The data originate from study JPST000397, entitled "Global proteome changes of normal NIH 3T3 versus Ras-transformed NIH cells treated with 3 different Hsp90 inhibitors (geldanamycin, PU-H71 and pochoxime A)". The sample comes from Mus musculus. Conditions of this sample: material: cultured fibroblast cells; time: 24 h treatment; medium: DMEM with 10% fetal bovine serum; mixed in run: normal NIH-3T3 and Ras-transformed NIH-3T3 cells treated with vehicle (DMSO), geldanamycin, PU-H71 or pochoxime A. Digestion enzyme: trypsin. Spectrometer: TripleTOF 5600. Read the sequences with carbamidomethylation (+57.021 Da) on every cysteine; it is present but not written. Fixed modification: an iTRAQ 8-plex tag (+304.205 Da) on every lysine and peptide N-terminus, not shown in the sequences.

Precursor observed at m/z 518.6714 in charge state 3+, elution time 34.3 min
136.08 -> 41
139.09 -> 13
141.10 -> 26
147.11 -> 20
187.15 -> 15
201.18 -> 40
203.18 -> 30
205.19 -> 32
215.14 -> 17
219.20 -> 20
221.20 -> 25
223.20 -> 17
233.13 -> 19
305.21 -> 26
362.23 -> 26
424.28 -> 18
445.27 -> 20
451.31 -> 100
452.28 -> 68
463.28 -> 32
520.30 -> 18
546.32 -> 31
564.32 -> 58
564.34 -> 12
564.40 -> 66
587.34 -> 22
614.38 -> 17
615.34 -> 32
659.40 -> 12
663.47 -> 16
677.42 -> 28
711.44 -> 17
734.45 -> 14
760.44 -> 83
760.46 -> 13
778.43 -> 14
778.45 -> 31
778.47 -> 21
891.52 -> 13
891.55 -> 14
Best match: GTTITLVLK
Assignment confidence: very strong, 99%
Other possibilities: none found
Modifications: only the fixed ones
Chemical formula: C57[13C]14H128N16[15N]2O19
Monoisotopic mass: 1553.0014 Da
Mass error: -5.8 ppm
Bond coverage: 8 of 8
Protein match: Endoplasmin (Hsp90b1, P08113)
Location: 244-252
Organism: Mus musculus
Observed mass: 1552.992 Da
Residues whose order the peaks leave open: none
Fragment matches:
305.21 → intact tag
362.23 → b1
445.27 → b2-18
451.31 → y1
463.28 → b2
546.32 → b3-18
564.32 → b3
564.40 → y2
659.40 → b4-18
663.47 → y3
677.42 → b4
760.46 → b5-18
778.45 → b5
891.55 → b6